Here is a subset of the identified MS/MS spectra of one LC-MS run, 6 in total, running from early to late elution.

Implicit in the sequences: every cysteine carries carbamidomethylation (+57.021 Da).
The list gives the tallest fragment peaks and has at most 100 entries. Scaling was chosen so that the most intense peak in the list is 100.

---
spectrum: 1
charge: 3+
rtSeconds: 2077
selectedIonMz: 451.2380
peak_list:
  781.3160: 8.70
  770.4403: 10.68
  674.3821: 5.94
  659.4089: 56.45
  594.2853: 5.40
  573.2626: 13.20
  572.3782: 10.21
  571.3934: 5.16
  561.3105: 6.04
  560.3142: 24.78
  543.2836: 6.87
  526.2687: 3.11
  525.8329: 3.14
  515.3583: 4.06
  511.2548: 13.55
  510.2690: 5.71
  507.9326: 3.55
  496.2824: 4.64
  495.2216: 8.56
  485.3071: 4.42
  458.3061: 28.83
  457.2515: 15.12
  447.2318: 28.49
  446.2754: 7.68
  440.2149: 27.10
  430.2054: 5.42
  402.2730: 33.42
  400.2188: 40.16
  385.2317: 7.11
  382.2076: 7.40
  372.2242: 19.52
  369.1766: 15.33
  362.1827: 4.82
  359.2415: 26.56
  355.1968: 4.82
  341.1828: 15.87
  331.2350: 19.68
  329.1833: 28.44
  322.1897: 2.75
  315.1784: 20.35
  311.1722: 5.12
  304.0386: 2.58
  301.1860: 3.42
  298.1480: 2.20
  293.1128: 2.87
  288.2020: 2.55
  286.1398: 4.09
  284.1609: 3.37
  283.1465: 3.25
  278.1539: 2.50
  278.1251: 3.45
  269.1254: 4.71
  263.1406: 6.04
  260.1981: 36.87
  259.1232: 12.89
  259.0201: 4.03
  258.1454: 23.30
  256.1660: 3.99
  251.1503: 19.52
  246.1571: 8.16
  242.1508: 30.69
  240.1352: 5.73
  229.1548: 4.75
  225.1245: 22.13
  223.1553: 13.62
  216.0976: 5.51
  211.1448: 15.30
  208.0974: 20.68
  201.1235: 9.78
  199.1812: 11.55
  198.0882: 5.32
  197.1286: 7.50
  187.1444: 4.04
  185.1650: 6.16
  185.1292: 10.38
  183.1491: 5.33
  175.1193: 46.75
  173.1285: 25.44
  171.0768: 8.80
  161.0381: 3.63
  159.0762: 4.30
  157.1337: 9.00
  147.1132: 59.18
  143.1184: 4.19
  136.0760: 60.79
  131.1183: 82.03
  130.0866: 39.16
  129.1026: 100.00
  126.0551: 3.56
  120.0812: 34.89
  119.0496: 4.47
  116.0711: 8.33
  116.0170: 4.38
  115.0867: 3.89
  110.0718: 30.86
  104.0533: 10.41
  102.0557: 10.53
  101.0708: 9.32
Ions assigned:
175.1193 → y1
110.0718 → immonium H
458.3061 → y4
359.2415 → y3
251.1503 → b2
372.2242 → y7^2
223.1553 → a2
102.0557 → immonium E
781.3160 → b7
495.2216 → b4
246.1571 → y2
571.3934 → y5
362.1827 → b3-H2O
Proposed peptide: HLEDNGDIVIAR (99%)
Intensity explained: 16%
Another precursor seems to contribute: LQSGIAALK [z=2] - y1 147.1132, b2 242.1508, y2 260.1981, b3 329.1833, y3 331.2350, y4 402.2730, y5 515.3583, y6 572.3782, y7 659.4089

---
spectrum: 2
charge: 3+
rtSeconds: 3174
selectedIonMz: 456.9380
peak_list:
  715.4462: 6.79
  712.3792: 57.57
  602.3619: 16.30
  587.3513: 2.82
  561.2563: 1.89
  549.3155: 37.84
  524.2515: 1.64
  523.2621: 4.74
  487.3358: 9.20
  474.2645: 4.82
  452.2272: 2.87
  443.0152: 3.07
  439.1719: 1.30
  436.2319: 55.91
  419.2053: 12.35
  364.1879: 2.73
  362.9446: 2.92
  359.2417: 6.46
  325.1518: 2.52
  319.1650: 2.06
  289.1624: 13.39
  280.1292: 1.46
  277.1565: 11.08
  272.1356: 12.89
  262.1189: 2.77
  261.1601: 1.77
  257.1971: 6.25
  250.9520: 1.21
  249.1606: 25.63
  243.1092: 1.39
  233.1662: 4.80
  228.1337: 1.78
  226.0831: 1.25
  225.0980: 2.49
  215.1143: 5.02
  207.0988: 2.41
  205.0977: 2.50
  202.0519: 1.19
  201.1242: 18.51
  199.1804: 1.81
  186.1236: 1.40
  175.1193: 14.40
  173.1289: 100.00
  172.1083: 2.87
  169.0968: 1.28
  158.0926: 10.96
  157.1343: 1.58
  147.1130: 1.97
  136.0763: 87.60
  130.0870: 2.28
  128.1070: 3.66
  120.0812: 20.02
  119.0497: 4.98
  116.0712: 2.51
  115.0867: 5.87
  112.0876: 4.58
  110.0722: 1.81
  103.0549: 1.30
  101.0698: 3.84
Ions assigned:
602.3619 → y5
487.3358 → y4
715.4462 → y6
215.1143 → a2
523.2621 → b5-H2O
112.0876 → immonium R-NH3
101.0698 → a1
452.2272 → b4-H2O
325.1518 → b3-NH3
225.0980 → b2-H2O
130.0870 → y1-NH3
147.1130 → y1
524.2515 → b5-NH3
243.1092 → b2
226.0831 → b2-NH3
Proposed peptide: QNVQAIIDALRK (90%)
Intensity explained: 11%
From protein: Flagellar biosynthesis protein FlhA (flhA, A0A0B7H2X5)
Another precursor seems to contribute: SLYLFGGR [z=2] - y1 175.1193, b2 201.1242, y3 289.1624, b3 364.1879, y4 436.2319, y5 549.3155, y6 712.3792

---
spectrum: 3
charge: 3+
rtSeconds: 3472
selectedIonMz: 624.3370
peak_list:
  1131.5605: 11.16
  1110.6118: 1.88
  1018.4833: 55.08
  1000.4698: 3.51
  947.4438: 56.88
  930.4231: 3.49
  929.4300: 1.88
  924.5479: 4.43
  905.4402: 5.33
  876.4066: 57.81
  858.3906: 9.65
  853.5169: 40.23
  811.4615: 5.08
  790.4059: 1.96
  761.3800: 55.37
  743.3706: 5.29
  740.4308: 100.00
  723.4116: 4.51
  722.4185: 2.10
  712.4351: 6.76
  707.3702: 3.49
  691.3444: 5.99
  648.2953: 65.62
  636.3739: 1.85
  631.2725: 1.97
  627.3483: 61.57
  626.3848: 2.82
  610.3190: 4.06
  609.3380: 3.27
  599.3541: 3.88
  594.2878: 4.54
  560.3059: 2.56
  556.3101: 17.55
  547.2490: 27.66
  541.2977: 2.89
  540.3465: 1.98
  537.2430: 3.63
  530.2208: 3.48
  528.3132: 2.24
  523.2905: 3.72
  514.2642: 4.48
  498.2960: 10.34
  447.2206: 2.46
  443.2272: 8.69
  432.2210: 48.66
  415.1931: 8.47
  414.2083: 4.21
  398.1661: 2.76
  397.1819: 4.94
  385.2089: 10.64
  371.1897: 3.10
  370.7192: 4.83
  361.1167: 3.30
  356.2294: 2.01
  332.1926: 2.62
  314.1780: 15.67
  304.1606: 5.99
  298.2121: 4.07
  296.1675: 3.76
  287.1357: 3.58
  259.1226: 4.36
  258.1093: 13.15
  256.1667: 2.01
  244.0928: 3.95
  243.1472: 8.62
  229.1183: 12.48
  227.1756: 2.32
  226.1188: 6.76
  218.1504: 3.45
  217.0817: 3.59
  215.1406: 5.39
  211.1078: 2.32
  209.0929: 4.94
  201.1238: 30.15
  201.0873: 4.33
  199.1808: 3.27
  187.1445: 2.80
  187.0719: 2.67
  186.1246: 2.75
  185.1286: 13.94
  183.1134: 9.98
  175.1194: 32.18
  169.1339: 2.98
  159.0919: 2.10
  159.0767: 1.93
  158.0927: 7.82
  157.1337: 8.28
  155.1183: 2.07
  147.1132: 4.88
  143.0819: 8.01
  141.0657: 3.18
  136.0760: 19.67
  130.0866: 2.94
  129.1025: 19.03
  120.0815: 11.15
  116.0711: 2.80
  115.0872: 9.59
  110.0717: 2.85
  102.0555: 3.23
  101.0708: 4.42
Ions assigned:
740.4308 → b7
648.2953 → y5
627.3483 → b6
876.4066 → y7
947.4438 → y8
761.3800 → y6
1018.4833 → y9
432.2210 → y3
853.5169 → b8
175.1194 → y1
201.1238 → DL-CO internal
547.2490 → y4
556.3101 → b5
314.1780 → b3
185.1286 → IA internal
258.1093 → QE internal
229.1183 → DL internal
1131.5605 → y10
385.2089 → AEIA internal
498.2960 → b10^2
858.3906 → y7-H2O
115.0872 → AA-CO internal
443.2272 → b4
243.1472 → b2
415.1931 → y3-NH3
157.1337 → IA-CO internal
143.0819 → AA internal
158.0927 → y1-NH3
226.1188 → b2-NH3
712.4351 → a7
304.1606 → y2
215.1406 → LT internal
743.3706 → y6-H2O
370.7192 → b7^2
723.4116 → b7-NH3
924.5479 → b9
101.0708 → immonium Q
201.0873 → AE internal
414.2083 → y3-H2O
298.2121 → IAL internal
610.3190 → b6-NH3
244.0928 → DQ internal
599.3541 → a6
296.1675 → b3-H2O
217.0817 → TD internal
287.1357 → y2-NH3
1000.4698 → y9-H2O
930.4231 → y8-NH3
530.2208 → y4-NH3
199.1808 → LL-CO internal
609.3380 → b6-H2O
102.0555 → immonium E
187.1445 → LT-CO internal
187.0719 → AD internal
227.1756 → LL internal
528.3132 → a5
722.4185 → b7-H2O
256.1667 → LAA internal
631.2725 → y5-NH3
159.0767 → AD-CO internal
929.4300 → y8-H2O
1110.6118 → b11
Proposed peptide: NKAEIALLAADLTDQER (99%)
Intensity explained: 84%

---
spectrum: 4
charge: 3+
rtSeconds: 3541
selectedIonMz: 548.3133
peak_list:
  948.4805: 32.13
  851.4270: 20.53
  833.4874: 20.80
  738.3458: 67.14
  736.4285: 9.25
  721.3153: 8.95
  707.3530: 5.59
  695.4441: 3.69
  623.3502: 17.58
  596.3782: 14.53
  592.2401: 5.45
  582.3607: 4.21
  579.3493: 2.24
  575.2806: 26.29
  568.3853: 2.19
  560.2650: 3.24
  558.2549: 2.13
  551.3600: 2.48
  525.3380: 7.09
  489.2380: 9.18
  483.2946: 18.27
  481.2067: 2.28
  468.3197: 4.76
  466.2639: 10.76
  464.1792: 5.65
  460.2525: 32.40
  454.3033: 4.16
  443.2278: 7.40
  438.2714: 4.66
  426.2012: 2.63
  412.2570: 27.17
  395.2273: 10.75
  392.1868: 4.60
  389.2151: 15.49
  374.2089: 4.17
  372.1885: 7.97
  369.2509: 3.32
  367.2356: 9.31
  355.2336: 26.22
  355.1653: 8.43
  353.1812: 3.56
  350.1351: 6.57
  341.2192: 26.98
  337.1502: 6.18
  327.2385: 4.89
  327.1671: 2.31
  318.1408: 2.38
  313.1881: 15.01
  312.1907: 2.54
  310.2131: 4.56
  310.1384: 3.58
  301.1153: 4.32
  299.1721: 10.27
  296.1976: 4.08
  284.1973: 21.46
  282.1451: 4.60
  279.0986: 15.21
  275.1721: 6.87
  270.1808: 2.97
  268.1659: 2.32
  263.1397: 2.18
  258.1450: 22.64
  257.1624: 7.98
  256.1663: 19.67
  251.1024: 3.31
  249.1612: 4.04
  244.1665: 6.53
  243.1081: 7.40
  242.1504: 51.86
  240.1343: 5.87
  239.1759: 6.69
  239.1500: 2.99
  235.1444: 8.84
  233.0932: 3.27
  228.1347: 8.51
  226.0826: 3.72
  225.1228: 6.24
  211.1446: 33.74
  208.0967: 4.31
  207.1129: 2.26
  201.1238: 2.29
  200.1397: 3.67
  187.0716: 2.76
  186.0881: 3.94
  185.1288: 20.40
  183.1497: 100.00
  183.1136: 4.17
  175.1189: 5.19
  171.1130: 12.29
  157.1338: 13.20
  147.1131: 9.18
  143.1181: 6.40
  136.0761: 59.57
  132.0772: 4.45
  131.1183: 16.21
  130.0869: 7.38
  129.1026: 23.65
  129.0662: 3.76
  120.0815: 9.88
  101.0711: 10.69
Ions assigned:
183.1497 → PI-CO internal
738.3458 → y6
136.0761 → immonium Y
242.1504 → b2
211.1446 → PI internal
460.2525 → y4
948.4805 → y8
412.2570 → b4
341.2192 → b3
575.2806 → y5
355.2336 → VAIA internal
129.1026 → y1-H2O
258.1450 → y2-NH3
284.1973 → VAI internal
851.4270 → y7
185.1288 → AI internal
256.1663 → AIA internal
389.2151 → y3
279.0986 → YD internal
596.3782 → b6
157.1338 → AI-CO internal
171.1130 → VA internal
395.2273 → b4-NH3
101.0711 → immonium Q
299.1721 → QVA internal
147.1131 → y1
489.2380 → PIYD internal
721.3153 → y6-NH3
228.1347 → QV internal
257.1624 → y2-H2O
372.1885 → y3-NH3
243.1081 → NQ internal
443.2278 → y4-NH3
130.0869 → y1-NH3
525.3380 → b5
275.1721 → y2
350.1351 → YDA internal
143.1181 → VA-CO internal
225.1228 → b2-NH3
464.1792 → YDAN internal
310.2131 → VPI internal
301.1153 → DAN internal
374.2089 → PIY internal
186.0881 → AN internal
695.4441 → b7
200.1397 → QV-CO internal
251.1024 → YD-CO internal
187.0716 → DA internal
268.1659 → AVP internal
579.3493 → b6-NH3
568.3853 → a6
558.2549 → y5-NH3
Proposed peptide: LQVAIAVPIYDANQK (99%)
Intensity explained: 75%

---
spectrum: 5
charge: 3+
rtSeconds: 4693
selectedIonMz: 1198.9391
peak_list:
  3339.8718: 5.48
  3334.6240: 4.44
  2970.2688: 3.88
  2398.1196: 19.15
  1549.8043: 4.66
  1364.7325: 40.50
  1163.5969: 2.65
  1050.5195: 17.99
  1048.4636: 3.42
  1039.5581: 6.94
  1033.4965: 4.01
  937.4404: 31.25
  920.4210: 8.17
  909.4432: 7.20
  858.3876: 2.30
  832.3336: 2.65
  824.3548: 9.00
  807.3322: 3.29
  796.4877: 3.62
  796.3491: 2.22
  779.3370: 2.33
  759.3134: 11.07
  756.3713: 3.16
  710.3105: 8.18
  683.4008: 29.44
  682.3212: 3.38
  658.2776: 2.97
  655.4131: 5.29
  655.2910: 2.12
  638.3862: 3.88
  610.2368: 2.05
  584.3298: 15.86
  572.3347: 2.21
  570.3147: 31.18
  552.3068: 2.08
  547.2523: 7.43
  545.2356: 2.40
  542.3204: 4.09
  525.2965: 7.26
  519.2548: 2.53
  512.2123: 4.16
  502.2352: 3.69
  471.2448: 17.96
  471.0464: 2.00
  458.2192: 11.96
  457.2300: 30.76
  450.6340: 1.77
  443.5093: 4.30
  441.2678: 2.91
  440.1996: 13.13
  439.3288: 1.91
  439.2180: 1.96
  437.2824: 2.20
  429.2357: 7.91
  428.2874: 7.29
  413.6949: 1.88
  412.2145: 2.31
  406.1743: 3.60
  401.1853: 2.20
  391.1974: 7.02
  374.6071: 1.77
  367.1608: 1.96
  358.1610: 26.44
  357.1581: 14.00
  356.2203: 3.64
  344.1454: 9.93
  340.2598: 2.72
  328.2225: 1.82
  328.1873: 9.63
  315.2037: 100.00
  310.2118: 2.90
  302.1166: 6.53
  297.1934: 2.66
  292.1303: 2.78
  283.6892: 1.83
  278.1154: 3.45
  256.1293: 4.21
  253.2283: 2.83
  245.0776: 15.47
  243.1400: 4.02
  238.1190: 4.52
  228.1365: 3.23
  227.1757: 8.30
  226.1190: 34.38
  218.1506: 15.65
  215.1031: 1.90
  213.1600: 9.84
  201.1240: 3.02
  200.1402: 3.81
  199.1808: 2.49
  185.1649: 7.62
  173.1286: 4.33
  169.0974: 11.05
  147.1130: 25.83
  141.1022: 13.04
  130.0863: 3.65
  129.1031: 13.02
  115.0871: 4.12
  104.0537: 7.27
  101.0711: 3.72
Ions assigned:
315.2037 → y3
1364.7325 → y12
226.1190 → PQ internal
570.3147 → b5
457.2300 → b4
683.4008 → b6
358.1610 → DEI internal
147.1130 → y1
471.2448 → DEIL internal
218.1506 → y2
245.0776 → DE internal
357.1581 → MPQ internal
141.1022 → PA-CO internal
129.1031 → y1-H2O
169.0974 → PA internal
344.1454 → VDE internal
213.1600 → b2
328.1873 → b3
227.1757 → IL internal
429.2357 → a4
185.1649 → a2
547.2523 → PGTYQ internal
428.2874 → y4
104.0537 → immonium M
391.1974 → YNL internal
655.4131 → y6
1549.8043 → y14
238.1190 → PGT-H2O internal
256.1293 → PGT internal
542.3204 → a5
638.3862 → y6-NH3
200.1402 → y2-H2O
101.0711 → immonium Q
130.0863 → y1-NH3
356.2203 → EIL internal
796.4877 → b7
406.1743 → QYN internal
278.1154 → YN internal
228.1365 → NL internal
201.1240 → y2-NH3
292.1303 → YQ internal
340.2598 → ILL internal
297.1934 → y3-H2O
519.2548 → QYNL internal
199.1808 → IL-CO internal
552.3068 → b5-H2O
439.2180 → b4-H2O
215.1031 → VD internal
Proposed peptide: IVDEILLGEGMPQMTSMTVGQPGTYQYNLIPAK (90%)
Intensity explained: 67%

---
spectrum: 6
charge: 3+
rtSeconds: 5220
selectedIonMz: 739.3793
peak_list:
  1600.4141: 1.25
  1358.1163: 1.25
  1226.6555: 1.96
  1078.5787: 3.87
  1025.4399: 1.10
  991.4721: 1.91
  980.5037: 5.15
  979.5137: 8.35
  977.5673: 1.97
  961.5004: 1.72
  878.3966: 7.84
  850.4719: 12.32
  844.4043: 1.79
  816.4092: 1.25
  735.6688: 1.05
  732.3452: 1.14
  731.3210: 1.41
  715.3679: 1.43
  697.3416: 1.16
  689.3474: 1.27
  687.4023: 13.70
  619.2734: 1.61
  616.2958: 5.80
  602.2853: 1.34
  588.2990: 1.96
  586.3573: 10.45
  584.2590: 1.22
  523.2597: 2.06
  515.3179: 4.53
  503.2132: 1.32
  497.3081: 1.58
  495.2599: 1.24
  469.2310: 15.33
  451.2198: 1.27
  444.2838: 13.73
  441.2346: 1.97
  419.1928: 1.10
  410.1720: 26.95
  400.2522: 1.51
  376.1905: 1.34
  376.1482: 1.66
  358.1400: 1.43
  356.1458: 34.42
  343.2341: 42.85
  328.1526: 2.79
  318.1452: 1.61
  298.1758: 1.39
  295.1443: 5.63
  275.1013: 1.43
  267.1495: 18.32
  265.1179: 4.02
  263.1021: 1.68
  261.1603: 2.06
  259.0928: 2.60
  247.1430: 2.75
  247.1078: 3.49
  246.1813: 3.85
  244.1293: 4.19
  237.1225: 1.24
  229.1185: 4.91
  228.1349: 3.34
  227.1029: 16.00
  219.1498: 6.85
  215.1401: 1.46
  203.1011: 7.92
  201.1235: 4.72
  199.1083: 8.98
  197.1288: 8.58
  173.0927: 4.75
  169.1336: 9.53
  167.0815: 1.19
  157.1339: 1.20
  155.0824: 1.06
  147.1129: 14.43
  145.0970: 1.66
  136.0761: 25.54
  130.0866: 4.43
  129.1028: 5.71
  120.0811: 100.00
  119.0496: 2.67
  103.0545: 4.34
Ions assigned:
120.0811 → immonium F
343.2341 → y3
356.1458 → PEE internal
410.1720 → b3
136.0761 → immonium Y
267.1495 → a2
227.1029 → PE internal
469.2310 → LPEE internal
147.1129 → y1
444.2838 → y4
687.4023 → y7
850.4719 → y8
586.3573 → y6
169.1336 → PV-CO internal
199.1083 → TP internal
197.1288 → PV internal
979.5137 → y9
878.3966 → b7
219.1498 → FV-CO internal
616.2958 → PEEIF internal
129.1028 → y1-H2O
295.1443 → b2
229.1185 → DL internal
173.0927 → TA internal
201.1235 → DL-CO internal
515.3179 → y5
130.0866 → y1-NH3
244.1293 → TAA internal
265.1179 → YT internal
1078.5787 → y10
246.1813 → y2
247.1078 → YT-H2O internal
247.1430 → FV internal
259.0928 → EE internal
523.2597 → b4
261.1603 → IF internal
991.4721 → b8
961.5004 → y17^2
263.1021 → FD internal
145.0970 → TA-CO internal
497.3081 → y5-H2O
715.3679 → PEEIFV internal
298.1758 → TPV internal
376.1905 → FDL internal
237.1225 → YT-CO internal
495.2599 → a4
155.0824 → TA-H2O internal
Proposed peptide: FFDLPEEIFVEYTAATPVK (99%)
Intensity explained: 88%
From protein: Class B acid phosphatase (aphA, A0A0B7GUH3)

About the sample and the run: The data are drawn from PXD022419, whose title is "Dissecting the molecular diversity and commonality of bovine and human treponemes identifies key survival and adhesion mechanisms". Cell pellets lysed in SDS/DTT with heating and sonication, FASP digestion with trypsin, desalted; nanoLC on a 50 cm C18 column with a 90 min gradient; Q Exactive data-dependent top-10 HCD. The protein sample was treated with trypsin for digestion. Instrument = Q Exactive.